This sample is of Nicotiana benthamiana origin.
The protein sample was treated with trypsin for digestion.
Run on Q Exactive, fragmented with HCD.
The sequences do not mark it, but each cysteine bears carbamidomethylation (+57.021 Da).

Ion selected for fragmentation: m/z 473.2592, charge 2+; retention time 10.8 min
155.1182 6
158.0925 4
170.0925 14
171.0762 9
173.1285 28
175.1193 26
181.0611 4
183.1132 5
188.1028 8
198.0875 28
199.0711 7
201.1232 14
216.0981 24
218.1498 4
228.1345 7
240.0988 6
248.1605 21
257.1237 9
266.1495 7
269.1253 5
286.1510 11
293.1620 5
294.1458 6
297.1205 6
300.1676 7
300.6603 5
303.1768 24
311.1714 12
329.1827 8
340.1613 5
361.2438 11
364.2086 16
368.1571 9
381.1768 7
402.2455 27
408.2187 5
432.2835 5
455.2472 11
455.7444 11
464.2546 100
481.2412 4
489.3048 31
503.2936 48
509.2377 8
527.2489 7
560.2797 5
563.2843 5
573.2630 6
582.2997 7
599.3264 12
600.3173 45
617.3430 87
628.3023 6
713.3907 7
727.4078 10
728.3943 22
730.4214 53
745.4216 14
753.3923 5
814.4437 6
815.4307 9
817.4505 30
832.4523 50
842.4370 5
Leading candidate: QSLNTVQR
Estimated probability: 99%
Chemical formula: C38H68N14O14
Calculated mass: 944.5039 Da
Matched intensity: 59%
Backbone bonds with an ion: 7 of 7
Residues whose order the peaks leave open: none
Annotated peaks:
158.09: y1-NH3
175.12: y1
188.10: a2
198.09: b2-H2O
199.07: b2-NH3
216.10: b2
228.13: int(LN)
286.15: y2-NH3
300.17: y5-H2O^2
300.66: y5-NH3^2
303.18: y2
311.17: b3-H2O
329.18: b3
402.25: y3
464.25: precursor-H2O^2
503.29: y4
527.25: b5-NH3
599.33: y5-H2O
600.32: y5-NH3
617.34: y5
713.39: y6-NH3
730.42: y6
753.39: b7-H2O
817.45: y7
Probably mixed in: LSQQGAITK (2+), giving b2 201.12, y2 248.16, y3 361.24, y4 432.28, y5 489.30, y7 745.42, y8 832.45